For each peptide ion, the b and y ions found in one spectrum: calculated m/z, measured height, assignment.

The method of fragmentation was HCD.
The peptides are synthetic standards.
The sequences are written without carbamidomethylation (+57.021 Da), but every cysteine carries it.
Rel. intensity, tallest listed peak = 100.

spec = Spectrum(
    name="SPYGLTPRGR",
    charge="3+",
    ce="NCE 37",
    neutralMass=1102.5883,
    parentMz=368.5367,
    peak_list=[(175.119, 27, "y1"), (185.092, 18, "b2"), (232.140, 13, "y2"), (243.151, 21, "y4++"), (293.675, 8, "y5++"), (350.217, 8, "y6++"), (378.727, 79, "y7++"), (460.259, 100, "y8++"), (485.294, 22, "y4"), (508.785, 3, "y9++"), (586.342, 7, "y5"), (699.426, 2, "y6"), (756.448, 7, "y7"), (919.511, 1, "y8")]
)

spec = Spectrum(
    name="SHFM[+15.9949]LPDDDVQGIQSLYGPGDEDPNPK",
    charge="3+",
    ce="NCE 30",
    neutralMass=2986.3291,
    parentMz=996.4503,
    peak_list=[(147.113, 3, "y1"), (225.098, 9, "b2"), (228.134, 2, "y4++"), (244.166, 41, "y2"), (372.167, 7, "b3"), (455.261, 100, "y4"), (484.720, 13, "y9++"), (513.230, 3, "y10++"), (519.202, 12, "b4"), (537.714, 7, "b9++"), (570.288, 7, "y5"), (587.248, 6, "b10++"), (594.762, 3, "y11++"), (632.286, 27, "b5"), (651.277, 2, "b11++"), (679.788, 38, "b12++"), (699.331, 13, "y6"), (736.330, 9, "b13++"), (814.358, 6, "y7"), (843.875, 6, "b15++"), (844.366, 8, "b7"), (871.379, 8, "y8"), (959.393, 3, "b8"), (968.432, 47, "y9"), (1025.453, 73, "y10"), (1074.420, 21, "b9"), (1173.488, 18, "b10"), (1188.517, 48, "y11"), (1301.547, 21, "b11"), (1358.568, 16, "b12"), (1388.633, 11, "y13"), (1471.652, 11, "b13"), (1516.691, 5, "y14")]
)

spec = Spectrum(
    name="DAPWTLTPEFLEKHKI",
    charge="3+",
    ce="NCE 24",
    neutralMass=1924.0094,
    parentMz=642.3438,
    peak_list=[(132.102, 5, "y1"), (187.071, 22, "b2"), (260.197, 5, "y2"), (263.179, 2, "y4++"), (384.242, 2, "y6++"), (397.256, 7, "y3"), (457.777, 5, "y7++"), (470.203, 4, "b4"), (525.351, 3, "y4"), (570.824, 21, "y9++"), (571.251, 2, "b5"), (621.348, 36, "y10++"), (654.393, 5, "y5"), (677.890, 36, "y11++"), (728.414, 100, "y12++"), (821.454, 63, "y13++"), (869.980, 77, "y14++"), (897.465, 2, "b15++"), (1140.641, 5, "y9")]
)

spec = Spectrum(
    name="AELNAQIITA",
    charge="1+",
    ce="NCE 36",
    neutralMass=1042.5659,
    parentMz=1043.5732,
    peak_list=[(191.103, 10, "y2"), (201.087, 100, "b2"), (314.171, 23, "b3"), (428.214, 50, "b4"), (499.251, 98, "b5"), (627.310, 21, "b6"), (740.394, 9, "b7")]
)

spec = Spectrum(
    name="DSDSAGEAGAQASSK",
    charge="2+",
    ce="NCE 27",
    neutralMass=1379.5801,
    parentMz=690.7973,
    peak_list=[(147.113, 2, "y1"), (203.066, 12, "b2"), (234.145, 8, "y2"), (318.093, 13, "b3"), (321.177, 12, "y3"), (392.214, 13, "y4"), (405.125, 13, "b4"), (476.162, 13, "b5"), (488.738, 1, "y11++"), (520.273, 8, "y5"), (532.254, 2, "y12++"), (533.184, 6, "b6"), (589.768, 2, "y13++"), (591.310, 7, "y6"), (648.331, 48, "y7"), (662.226, 11, "b7"), (719.368, 54, "y8"), (733.263, 8, "b8"), (790.285, 2, "b9"), (848.411, 17, "y9"), (861.322, 3, "b10"), (905.432, 100, "y10"), (976.469, 33, "y11"), (989.381, 1, "b11"), (1060.418, 3, "b12"), (1063.501, 14, "y12"), (1147.450, 1, "b13"), (1178.528, 4, "y13")]
)